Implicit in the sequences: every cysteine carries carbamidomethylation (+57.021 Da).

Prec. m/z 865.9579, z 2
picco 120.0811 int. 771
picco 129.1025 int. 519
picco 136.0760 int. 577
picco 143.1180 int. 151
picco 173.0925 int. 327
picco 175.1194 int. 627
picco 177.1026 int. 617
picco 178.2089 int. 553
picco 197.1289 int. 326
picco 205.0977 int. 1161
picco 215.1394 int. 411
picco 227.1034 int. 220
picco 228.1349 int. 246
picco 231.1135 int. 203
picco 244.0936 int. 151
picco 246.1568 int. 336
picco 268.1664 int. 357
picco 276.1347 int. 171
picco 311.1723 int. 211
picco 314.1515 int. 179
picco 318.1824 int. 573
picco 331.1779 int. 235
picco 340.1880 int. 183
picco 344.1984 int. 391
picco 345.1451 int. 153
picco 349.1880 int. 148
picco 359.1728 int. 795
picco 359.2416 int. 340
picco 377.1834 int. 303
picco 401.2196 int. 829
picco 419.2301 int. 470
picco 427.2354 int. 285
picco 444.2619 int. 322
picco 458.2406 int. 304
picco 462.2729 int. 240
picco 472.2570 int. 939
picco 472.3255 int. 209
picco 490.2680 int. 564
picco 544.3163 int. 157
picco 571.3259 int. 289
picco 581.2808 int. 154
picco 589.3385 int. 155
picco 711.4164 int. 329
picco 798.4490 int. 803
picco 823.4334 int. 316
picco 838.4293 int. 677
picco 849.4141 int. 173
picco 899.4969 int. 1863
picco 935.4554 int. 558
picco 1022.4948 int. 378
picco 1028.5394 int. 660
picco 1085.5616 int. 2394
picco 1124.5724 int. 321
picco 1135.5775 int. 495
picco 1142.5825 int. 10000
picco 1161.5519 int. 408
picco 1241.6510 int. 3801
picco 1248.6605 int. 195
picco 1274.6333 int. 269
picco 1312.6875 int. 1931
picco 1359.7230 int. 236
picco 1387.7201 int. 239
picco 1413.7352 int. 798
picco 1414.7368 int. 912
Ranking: no reliable match
Precursor neutral mass: 1729.901 Da

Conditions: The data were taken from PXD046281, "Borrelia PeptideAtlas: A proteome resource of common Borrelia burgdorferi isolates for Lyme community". organism=Borreliella burgdorferi. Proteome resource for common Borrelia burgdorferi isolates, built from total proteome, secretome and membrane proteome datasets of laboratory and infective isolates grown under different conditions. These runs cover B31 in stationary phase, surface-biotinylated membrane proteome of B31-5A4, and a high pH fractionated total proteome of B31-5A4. Sample details: run type: fraction series; strain: B31-5A4; extract: total proteome, high pH reversed-phase fractionation; fraction: fraction 10.